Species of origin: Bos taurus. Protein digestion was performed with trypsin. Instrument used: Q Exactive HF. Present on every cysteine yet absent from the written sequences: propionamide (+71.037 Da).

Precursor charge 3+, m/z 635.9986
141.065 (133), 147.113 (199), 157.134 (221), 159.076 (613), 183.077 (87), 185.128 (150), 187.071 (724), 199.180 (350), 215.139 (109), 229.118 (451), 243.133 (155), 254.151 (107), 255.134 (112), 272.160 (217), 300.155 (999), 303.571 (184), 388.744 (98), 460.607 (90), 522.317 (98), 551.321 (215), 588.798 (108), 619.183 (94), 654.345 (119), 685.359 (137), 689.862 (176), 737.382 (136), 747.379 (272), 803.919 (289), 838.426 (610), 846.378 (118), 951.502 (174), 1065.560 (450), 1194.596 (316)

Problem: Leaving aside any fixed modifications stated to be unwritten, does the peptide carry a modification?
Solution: No, nothing to report.

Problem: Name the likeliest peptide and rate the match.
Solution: DAILDALENLTADEFKK 99%

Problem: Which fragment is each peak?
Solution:
147.113	y1
551.321	y4
737.382	y6
838.426	y7
951.502	y8
1065.560	y9
1194.596	y10
654.345	y11++
689.862	y12++
747.379	y13++
803.919	y14++
187.071	b2
300.155	b3
588.798	y10-H2O++
159.076	a2
272.160	a3
157.134	internal AI-CO
185.128	internal AI
215.139	internal LT
229.118	internal LD
243.133	internal LE